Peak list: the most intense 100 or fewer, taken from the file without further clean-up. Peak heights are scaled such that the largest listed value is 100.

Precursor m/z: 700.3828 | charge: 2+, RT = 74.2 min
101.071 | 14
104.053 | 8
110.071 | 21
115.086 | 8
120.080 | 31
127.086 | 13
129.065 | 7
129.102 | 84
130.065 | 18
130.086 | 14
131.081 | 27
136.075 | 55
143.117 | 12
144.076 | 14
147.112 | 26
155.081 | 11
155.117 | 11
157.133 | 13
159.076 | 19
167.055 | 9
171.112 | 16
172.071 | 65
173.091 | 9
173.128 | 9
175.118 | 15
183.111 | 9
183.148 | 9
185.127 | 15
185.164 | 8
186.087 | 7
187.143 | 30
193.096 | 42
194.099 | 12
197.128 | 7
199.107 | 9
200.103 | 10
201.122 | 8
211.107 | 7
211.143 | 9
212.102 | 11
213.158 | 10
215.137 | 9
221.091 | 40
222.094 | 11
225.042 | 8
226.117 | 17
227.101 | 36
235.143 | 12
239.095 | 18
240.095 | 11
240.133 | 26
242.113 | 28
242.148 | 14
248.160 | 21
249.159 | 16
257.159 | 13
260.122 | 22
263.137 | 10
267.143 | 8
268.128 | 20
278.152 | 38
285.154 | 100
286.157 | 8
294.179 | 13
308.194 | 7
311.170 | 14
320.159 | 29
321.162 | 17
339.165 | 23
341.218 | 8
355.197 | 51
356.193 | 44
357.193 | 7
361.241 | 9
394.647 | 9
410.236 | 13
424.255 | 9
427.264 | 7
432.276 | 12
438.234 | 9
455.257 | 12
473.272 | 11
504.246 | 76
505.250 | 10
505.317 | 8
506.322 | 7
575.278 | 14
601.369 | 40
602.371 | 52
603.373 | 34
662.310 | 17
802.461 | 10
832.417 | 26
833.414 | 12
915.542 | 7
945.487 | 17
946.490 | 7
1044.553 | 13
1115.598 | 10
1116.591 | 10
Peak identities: 104.053 Imm-M, 144.076 a2, 172.071 b2, 242.148 int(GLA), 257.159 a3, 267.143 b3-H2O, 268.128 b3-NH3, 278.152 y2, 285.154 b3, 286.157 b3 isotope, 339.165 b4-NH3, 341.218 int(GLAV), 355.197 int(PEK), 356.193 b4, 357.193 b4 isotope, 427.264 a5, 438.234 b5-NH3, 455.257 b5, 504.246 y4, 505.250 y4 isotope, 575.278 y5, 662.310 y6, 832.417 y8, 833.414 y8 isotope, 945.487 y9, 946.490 y9 isotope, 1044.553 y10, 1115.598 y11, 1116.591 y11 isotope
Shortlist:
  NGLAVLGISAPEKM, 0.99
Modifications: none
Elemental formula: C61H106N16O19S
Calculated monoisotopic mass: 1398.7541 Da
Bond coverage: 9 of 13
From protein: Arginine--tRNA ligase (argS, A0A0K2GGE3)
Precursor neutral mass: 1398.751 Da

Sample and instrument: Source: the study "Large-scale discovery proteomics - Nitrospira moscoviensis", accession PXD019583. The sample is from Nitrospira moscoviensis. The sample: run type: fraction series; strain: M-1; genome: NZ_CP011801.1; material: cells; medium: NOB mineral salts medium with nitrite; setting: membrane bioreactor, steady state; extract: soluble protein fraction, high pH reversed-phase fractionated; fraction: high pH fraction 6. Proteins were proteolysed with trypsin. Acquisition was done on Q Exactive.